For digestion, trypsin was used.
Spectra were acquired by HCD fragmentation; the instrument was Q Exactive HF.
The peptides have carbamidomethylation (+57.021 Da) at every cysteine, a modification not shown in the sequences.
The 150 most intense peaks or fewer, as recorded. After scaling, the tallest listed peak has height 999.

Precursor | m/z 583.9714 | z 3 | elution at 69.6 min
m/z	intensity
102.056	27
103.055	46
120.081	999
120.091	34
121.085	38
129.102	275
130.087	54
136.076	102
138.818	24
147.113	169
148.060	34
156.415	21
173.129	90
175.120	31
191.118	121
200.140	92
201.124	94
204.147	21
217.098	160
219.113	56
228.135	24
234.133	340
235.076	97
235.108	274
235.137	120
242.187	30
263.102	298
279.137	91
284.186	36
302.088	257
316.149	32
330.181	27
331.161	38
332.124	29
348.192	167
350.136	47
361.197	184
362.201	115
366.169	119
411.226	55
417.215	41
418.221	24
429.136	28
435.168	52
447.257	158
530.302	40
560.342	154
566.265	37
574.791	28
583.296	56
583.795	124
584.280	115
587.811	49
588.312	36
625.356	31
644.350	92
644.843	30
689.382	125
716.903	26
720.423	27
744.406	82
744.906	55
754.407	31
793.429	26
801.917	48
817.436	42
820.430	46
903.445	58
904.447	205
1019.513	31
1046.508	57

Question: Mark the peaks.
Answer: 120.081 Imm-F, 263.102 b2, 129.102 y1-H2O, 235.108 a2, 147.113 y1, 348.192 y3, 447.257 y4, 560.342 y5, 689.382 y6, 201.124 SI internal, 644.350 y12(2+), 173.129 SI-CO internal, 744.406 y14(2+), 1046.508 y10, 744.906 y14(2+) iso1, 130.087 y1-NH3, 587.811 y11(2+), 801.917 y15(2+), 350.136 b3, 817.436 y8, 121.085 Imm-F iso1, 331.161 y3-NH3, 588.312 y11(2+) iso1, 316.149 DSI internal, 242.187 LK internal, 332.124 b3-H2O, 330.181 y3-H2O, 102.056 Imm-E

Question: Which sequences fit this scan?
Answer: FDSILKDNGAEIVNSK
Assignment confidence: 99%

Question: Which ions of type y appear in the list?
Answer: y1, y3, y4, y5, y6, y8, y10, y11, y12, y14 and y15.

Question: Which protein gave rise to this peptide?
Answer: Small ribosomal subunit protein bS6 (rpsF, A0A3Q8C882, Liquorilactobacillus hordei), residues 25 to 40.